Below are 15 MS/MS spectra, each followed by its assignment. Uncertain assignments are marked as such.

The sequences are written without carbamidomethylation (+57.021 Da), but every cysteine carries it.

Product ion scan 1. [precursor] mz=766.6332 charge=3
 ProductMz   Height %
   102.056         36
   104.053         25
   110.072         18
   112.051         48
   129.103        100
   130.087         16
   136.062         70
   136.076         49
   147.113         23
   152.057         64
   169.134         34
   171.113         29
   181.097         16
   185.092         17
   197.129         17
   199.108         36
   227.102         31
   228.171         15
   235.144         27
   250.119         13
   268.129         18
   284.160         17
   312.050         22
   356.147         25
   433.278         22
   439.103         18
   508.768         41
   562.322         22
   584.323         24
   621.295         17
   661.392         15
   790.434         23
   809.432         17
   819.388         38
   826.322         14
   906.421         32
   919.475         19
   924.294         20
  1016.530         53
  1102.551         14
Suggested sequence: VKS[Phospho]DDDS[Phospho]DMEPEEVEGTKK
Estimated confidence: confident
Mods: phosphorylation on S3 and phosphorylation on S7
What each peak is:
129.103,y1-18
1016.530,y9
508.768,y9^2
102.056,immonium E
104.053,immonium M
356.147,int(EPE)
147.113,y1
790.434,y7
562.322,y5
433.278,y4
924.294,b8-98
919.475,y8
130.087,y1-17
661.392,y6
228.171,b2

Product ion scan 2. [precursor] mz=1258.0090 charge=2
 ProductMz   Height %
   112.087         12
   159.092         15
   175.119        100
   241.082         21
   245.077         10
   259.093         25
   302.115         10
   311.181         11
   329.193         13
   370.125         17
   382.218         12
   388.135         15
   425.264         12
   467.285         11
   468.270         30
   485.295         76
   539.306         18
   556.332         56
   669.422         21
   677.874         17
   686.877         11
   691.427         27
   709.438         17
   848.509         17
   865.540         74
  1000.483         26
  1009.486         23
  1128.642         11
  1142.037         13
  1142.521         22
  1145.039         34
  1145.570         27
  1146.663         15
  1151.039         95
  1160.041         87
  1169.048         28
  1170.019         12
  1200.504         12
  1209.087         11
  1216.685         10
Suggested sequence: WDEEEEESS[Phospho]APNS[Phospho]PVLAPGRR
Estimated confidence: tentative
Other possibilities: WDEEEEES[Phospho]SAPNS[Phospho]PVLAPGRR [doubtful]
The doubt is over which residue is modified.
What each peak is (first sequence):
175.119,y1
485.295,y4
865.540,y8
556.332,y5
468.270,y4-17
669.422,y6
539.306,y5-17
848.509,y8-17
370.125,int(EEE-18)
388.135,int(EEE)
159.092,immonium W
112.087,immonium R-17
382.218,int(APGR)
311.181,int(PGR)
467.285,y4-18
1216.685,y12-98
302.115,b2

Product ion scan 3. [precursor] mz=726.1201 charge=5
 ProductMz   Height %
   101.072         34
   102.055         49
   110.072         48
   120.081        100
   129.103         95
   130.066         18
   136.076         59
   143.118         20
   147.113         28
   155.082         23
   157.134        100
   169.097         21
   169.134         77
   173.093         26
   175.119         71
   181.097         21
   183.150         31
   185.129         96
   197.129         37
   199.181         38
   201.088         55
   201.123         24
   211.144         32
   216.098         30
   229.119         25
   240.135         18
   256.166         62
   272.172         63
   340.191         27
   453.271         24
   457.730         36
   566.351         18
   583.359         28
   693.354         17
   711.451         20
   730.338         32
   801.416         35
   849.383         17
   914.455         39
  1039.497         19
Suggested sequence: ALALAEAES[Phospho]QPVTESEAAHDEHEDSGAPNDAEKK
Estimated confidence: doubtful
Other possibilities: ALALAEAESQPVTES[Phospho]EAAHDEHEDSGAPNDAEKK [doubtful]; ALALAEAESQPVT[Phospho]ESEAAHDEHEDSGAPNDAEKK [doubtful]
The doubt is over which residue is modified.
What each peak is (first sequence):
157.134,a2
185.129,b2
129.103,y1-18
256.166,b3
102.055,immonium E
110.072,immonium H
801.416,y7
101.072,immonium Q
216.098,int(SGA)
147.113,y1

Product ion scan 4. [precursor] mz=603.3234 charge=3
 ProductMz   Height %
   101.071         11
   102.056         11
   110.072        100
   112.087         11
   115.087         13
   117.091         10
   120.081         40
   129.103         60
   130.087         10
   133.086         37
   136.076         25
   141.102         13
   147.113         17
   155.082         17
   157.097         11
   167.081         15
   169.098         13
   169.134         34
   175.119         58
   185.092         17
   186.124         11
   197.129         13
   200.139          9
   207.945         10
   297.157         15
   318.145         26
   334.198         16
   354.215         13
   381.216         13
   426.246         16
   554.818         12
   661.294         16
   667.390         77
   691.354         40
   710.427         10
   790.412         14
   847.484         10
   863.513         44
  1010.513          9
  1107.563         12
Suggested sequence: KGS[Phospho]VAVVSHPVPAQPVR
Estimated confidence: tentative
Other possibilities: KGSVAVVS[Phospho]HPVPAQPVR [doubtful]
The doubt is over which residue is modified.
What each peak is (first sequence):
110.072,immonium H
667.390,y6
175.119,y1
863.513,y8
334.198,y6^2
297.157,int(PAQ)
354.215,b4-98
169.098,b2-17
186.124,b2
101.071,immonium Q
112.087,immonium R-17
847.484,b9-98
710.427,b8-98

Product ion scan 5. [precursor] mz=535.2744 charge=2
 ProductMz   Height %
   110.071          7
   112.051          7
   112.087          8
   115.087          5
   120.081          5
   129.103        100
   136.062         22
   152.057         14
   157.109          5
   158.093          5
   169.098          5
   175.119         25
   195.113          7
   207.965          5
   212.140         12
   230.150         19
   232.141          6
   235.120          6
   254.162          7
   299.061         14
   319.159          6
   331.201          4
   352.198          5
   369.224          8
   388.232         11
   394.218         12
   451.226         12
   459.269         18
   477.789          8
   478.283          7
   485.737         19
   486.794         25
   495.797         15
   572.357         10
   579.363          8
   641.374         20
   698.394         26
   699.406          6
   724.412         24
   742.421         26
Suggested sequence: TKTS[Phospho]LAGVGR
Estimated confidence: confident
Mods: phosphorylation on S4
What each peak is:
742.421,y8-98
175.119,y1
641.374,b7-98
230.150,b2
459.269,y5
212.140,b2-18
388.232,y4
572.357,y6
112.087,immonium R-17
232.141,y2
157.109,y1-18
158.093,y1-17
331.201,b3

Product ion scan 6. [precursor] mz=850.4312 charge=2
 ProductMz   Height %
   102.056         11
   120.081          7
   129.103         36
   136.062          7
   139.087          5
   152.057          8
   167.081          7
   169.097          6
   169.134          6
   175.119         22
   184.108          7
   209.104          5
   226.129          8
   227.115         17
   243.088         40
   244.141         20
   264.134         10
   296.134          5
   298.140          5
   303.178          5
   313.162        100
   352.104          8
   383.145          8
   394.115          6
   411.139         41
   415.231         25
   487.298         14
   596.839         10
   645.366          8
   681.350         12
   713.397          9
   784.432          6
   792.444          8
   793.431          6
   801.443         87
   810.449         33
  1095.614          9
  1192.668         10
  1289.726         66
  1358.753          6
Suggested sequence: SRS[Phospho]PPPLTAPEALQR
Estimated confidence: confident
Mods: phosphorylation on S3
What each peak is:
313.162,b3-98
801.443,prec-98^2
1289.726,y12
411.139,b3
175.119,y1
244.141,b2
227.115,b2-17
487.298,y4
102.056,immonium E
596.839,y11^2
1192.668,y11
713.397,y6
1095.614,y10
226.129,b2-18
383.145,a3
645.366,y12^2
169.097,int(AP)
1358.753,y13-98
784.432,y7
394.115,b3-17
298.140,int(APE)
303.178,y2

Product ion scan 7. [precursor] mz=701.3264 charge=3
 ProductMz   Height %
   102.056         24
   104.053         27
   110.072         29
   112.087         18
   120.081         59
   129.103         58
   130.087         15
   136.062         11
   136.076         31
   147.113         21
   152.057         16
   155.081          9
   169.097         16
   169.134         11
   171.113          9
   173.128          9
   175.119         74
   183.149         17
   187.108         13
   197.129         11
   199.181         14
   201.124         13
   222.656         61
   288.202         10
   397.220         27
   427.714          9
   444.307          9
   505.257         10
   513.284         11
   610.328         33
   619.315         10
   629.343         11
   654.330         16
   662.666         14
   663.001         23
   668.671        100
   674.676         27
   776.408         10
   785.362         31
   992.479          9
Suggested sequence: MPTRTES[Phospho]PLSEFSDLRR
Estimated confidence: leaning
Other possibilities: MPTRT[Phospho]ESPLSEFSDLRR [doubtful]; MPT[Phospho]RTESPLSEFSDLRR [doubtful]
The doubt is over which residue is modified.
What each peak is (first sequence):
668.671,prec-98^3
175.119,y1
222.656,y3^2
120.081,immonium F
610.328,y10^2
785.362,b7-98
104.053,immonium M
397.220,y6^2
102.056,immonium E
112.087,immonium R-17
201.124,int(LS)
629.343,y5-17
505.257,y8^2
776.408,y6-17
444.307,y3
992.479,y8-17
173.128,int(LS-28)

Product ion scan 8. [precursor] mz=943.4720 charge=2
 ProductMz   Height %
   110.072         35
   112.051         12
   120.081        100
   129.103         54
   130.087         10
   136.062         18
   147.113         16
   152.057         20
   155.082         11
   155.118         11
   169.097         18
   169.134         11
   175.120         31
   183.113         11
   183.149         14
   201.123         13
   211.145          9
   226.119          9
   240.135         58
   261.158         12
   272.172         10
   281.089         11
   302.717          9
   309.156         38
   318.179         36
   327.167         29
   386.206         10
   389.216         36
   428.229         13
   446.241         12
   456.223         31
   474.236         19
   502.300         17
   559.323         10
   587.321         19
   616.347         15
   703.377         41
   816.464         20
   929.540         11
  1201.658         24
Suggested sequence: S[Phospho]LGSFIGNTLISNLAGGGK
Estimated confidence: leaning
Other possibilities: SLGS[Phospho]FIGNTLISNLAGGGK [doubtful]
The doubt is over which residue is modified.
What each peak is (first sequence):
120.081,immonium F
240.135,b3-98
129.103,y1-18
703.377,y8
389.216,y5
318.179,y4
327.167,b4-98
1201.658,y13
816.464,y9
474.236,b5-98
587.321,b6-98
502.300,y6
147.113,y1
616.347,y7
201.123,int(IS)
261.158,y3
929.540,y10
183.113,b2-98
281.089,b2
130.087,y1-17
386.206,int(IGNT)

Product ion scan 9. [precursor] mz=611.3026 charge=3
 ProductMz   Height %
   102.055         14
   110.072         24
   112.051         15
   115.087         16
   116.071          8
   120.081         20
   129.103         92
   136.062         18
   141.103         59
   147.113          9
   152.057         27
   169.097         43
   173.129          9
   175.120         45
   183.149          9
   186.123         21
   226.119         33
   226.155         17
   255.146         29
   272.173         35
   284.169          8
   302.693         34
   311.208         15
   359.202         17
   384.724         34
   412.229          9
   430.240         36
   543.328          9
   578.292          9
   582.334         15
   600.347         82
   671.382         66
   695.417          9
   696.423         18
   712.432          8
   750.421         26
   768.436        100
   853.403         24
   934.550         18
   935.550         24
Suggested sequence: LGKGPSS[Phospho]DELPAGLASPR
Estimated confidence: tentative
Other possibilities: LGKGPS[Phospho]SDELPAGLASPR [tentative]
The doubt is over which residue is modified.
What each peak is (first sequence):
768.436,y8
600.347,y6
671.382,y7
141.103,b3-18^2
175.120,y1
169.097,int(PA)
430.240,y4
272.173,y2
384.724,y8^2
226.119,int(PAG)
255.146,y2-17
750.421,y8-18
853.403,b9-98
186.123,int(GK)
359.202,y3
582.334,y6-18
102.055,immonium E
543.328,y5
412.229,y4-18

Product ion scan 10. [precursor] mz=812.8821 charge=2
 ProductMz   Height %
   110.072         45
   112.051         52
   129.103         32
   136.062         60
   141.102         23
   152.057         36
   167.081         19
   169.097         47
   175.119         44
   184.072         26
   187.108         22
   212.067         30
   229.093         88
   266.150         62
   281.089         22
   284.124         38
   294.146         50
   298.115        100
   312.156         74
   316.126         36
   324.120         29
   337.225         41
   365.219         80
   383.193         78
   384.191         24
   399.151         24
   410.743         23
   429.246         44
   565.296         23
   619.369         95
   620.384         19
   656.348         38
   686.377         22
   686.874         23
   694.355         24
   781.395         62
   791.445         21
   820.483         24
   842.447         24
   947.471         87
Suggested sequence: NNSIS[Phospho]TTPITSPNAK
Estimated confidence: doubtful
Other possibilities: NNSIST[Phospho]TPITSPNAK [doubtful]; NNSISTT[Phospho]PITSPNAK [doubtful]; NNSISTTPITS[Phospho]PNAK [doubtful]
The doubt is over which residue is modified.
What each peak is (first sequence):
298.115,b3-18
229.093,b2
429.246,y4
316.126,b3
129.103,y1-18
212.067,b2-17

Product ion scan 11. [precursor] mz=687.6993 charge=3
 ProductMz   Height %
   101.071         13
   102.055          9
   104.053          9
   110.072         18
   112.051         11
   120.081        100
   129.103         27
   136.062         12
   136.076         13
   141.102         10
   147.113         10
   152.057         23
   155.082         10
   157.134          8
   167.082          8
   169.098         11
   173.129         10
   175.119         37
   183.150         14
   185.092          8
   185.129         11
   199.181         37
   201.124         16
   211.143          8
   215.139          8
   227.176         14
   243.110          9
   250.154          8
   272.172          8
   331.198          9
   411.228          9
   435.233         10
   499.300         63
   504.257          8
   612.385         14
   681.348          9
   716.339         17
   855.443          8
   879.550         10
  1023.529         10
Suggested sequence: LISLFNQAQS[Phospho]PGLIPGVAR
Estimated confidence: fairly confident
Mods: phosphorylation on S10
What each peak is:
120.081,immonium F
499.300,y5
199.181,a2
175.119,y1
201.124,int(IS)
612.385,y6
183.150,int(IP-28)
227.176,b2
101.071,immonium Q
155.082,int(PG)
879.550,y9
173.129,int(IS-28)
243.110,int(NQ)
250.154,y5^2
211.143,int(IP)

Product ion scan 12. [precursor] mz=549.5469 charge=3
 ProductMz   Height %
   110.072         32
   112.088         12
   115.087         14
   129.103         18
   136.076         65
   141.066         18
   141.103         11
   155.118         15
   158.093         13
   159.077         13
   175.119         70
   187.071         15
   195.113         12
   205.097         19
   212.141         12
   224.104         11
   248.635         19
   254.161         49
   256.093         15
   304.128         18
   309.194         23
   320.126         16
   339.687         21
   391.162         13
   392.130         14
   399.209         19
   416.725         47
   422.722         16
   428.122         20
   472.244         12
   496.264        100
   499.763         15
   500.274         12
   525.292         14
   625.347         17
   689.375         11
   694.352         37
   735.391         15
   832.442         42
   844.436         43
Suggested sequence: ADS[Phospho]YAEPGS[Phospho]LPSHR
Estimated confidence: leaning
Other possibilities: ADSY[Phospho]AEPGS[Phospho]LPSHR [doubtful]
The doubt is over which residue is modified.
What each peak is (first sequence):
496.264,y4
175.119,y1
136.076,immonium Y
416.725,y8-98^2
832.442,y8-98
110.072,immonium H
339.687,y6-98^2
248.635,y4^2
399.209,y3
735.391,y7-98
256.093,b3-98
187.071,b2
158.093,y1-17
159.077,a2
112.088,immonium R-17

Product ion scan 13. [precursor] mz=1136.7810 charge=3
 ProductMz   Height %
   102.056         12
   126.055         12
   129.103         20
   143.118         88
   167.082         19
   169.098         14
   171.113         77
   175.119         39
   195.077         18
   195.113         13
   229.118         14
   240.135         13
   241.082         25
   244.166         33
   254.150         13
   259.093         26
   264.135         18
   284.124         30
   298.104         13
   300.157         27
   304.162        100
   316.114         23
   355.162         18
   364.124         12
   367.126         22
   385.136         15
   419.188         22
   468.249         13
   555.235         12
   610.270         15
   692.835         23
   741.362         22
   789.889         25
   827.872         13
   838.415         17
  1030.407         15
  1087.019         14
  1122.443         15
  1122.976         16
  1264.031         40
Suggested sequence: AVEEGS[Phospho]LPADALLS[Phospho]DDDESDAGDRTANDDER
Estimated confidence: doubtful
Other possibilities: AVEEGS[Phospho]LPADALLSDDDES[Phospho]DAGDRTANDDER [doubtful]; AVEEGSLPADALLS[Phospho]DDDES[Phospho]DAGDRTANDDER [doubtful]
The doubt is over which residue is modified.
What each peak is (first sequence):
304.162,y2
143.118,a2
171.113,b2
175.119,y1
284.124,int(PAD)
300.157,b3
259.093,int(EE)
241.082,int(EE-18)
316.114,int(EEG)
419.188,y3
355.162,int(PADA)
610.270,y11^2
169.098,int(PA)
229.118,int(VE)
468.249,int(PADAL)
298.104,int(EEG-18)
102.056,immonium E

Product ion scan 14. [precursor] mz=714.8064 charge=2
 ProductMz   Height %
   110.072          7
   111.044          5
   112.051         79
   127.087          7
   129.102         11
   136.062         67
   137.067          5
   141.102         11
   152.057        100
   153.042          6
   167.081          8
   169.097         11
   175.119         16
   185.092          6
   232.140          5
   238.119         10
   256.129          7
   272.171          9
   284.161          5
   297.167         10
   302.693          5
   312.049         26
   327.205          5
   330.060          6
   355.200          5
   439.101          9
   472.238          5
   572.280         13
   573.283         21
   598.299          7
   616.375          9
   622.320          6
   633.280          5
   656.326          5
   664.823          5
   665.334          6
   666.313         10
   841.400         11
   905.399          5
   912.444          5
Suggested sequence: APSVAPT[Phospho]NM[Oxidation]TGMR
Estimated confidence: tentative
Other possibilities: APSVAPT[Phospho]NMTGM[Oxidation]R [doubtful]; APSVAPTNMT[Phospho]GM[Oxidation]R [doubtful]
The doubt is over which residue is modified.
What each peak is (first sequence):
175.119,y1
169.097,b2
141.102,a2
238.119,b3-18
256.129,b3
355.200,b4
327.205,a4
905.399,y8-98

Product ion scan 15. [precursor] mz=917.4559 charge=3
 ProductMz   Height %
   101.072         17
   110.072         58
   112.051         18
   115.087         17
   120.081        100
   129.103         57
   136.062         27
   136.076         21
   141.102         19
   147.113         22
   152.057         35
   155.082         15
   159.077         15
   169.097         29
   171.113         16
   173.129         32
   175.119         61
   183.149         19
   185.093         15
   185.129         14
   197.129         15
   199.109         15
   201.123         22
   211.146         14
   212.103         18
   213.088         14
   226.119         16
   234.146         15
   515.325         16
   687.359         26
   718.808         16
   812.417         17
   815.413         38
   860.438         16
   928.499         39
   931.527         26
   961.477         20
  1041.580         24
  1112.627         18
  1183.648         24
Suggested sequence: GLAHHNSISAANNS[Phospho]LAALLQQQQQR
Estimated confidence: tentative
Other possibilities: GLAHHNS[Phospho]ISAANNSLAALLQQQQQR [doubtful]; GLAHHNSIS[Phospho]AANNSLAALLQQQQQR [doubtful]
The doubt is over which residue is modified.
What each peak is (first sequence):
175.119,y1
110.072,immonium H
928.499,y7
815.413,y6
687.359,y5
1041.580,y8
1183.648,y10
1112.627,y9
812.417,b8-18
101.072,immonium Q
718.808,b14-18^2
171.113,b2

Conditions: The specimen is from Neurospora crassa. Enzymatic digestion was performed using trypsin. Acquired on Q Exactive.